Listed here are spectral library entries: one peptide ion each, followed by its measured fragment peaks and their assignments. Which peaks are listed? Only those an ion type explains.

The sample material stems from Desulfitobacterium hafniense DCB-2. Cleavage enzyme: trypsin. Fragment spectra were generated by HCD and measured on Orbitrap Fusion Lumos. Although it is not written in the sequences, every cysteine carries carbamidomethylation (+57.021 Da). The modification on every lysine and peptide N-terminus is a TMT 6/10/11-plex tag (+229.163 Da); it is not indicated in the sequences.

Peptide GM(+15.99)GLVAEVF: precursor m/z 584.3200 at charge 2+
102.06 <15> [immonium E]  120.08 <35> [immonium F]  166.09 <25> [y1]  230.17 <64> [intact tag]
265.16 <9> [y2]  287.19 <8> [b1]  427.25 <13> [b3-CH4SO]  434.23 <6> [b2]
491.25 <61> [b3]  540.34 <42> [b4-CH4SO]  576.34 <26> [a4]  604.33 <100> [b4]
639.40 <41> [b5-CH4SO]  675.41 <12> [a5]  703.40 <70> [b5]  710.44 <47> [b6-CH4SO]
774.44 <50> [b6]  839.48 <57> [b7-CH4SO]  875.49 <14> [a7]  903.48 <38> [b7]
Confidence in the match: 0.99

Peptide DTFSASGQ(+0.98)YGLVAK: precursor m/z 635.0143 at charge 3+
120.08 <9> [immonium F]  136.08 <62> [immonium Y]  143.12 <6> [int. GL-CO]  171.11 <3> [int. GL]
187.07 <10> [int. GQ(+0.98)]  221.09 <6> [int. YG]  230.17 <32> [intact tag]  274.10 <6> [int. SGQ(+0.98)]
345.20 <11> [b1]  376.28 <59> [y1]  446.25 <10> [b2]  447.31 <100> [y2]
546.38 <54> [y3]  565.32 <5> [a3]  593.32 <18> [b3]  652.35 <4> [a4]
659.47 <10> [y4]  662.34 <12> [b4-H2O]  680.35 <27> [b4]  716.49 <23> [y5]
723.39 <7> [a5]  733.38 <6> [b5-H2O]  751.39 <30> [b5]  810.42 <5> [a6]
820.41 <5> [b6-H2O]  838.42 <17> [b6]  877.43 <6> [b7-H2O]  879.55 <4> [y6]
895.44 <24> [b7]  996.49 <17> [a8]  1006.47 <6> [b8-H2O]  1024.48 <59> [b8]
1187.55 <6> [b9]  1244.57 <25> [b10]
Confidence in the match: 0.99

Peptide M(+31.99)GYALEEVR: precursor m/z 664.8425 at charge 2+
102.06 <16> [immonium E]  136.08 <10> [immonium Y]  158.09 <21> [y1-NH3]  175.12 <63> [y1]
230.17 <100> [intact tag]  257.16 <19> [y2-NH3]  274.19 <90> [y2]  292.13 <9> [int. GYA]
393.20 <22> [b1]  403.23 <19> [y3]  450.22 <15> [b2]  585.29 <25> [a3]
613.29 <42> [b3]  656.33 <14> [p-NH3^2]  684.32 <84> [b4]  716.40 <10> [y6]
769.41 <11> [a5]  797.41 <58> [b5]  898.46 <17> [a6]  926.45 <72> [b6]
936.48 <22> [y8]  1027.50 <14> [a7]  1055.49 <43> [b7]
Confidence in the match: 0.90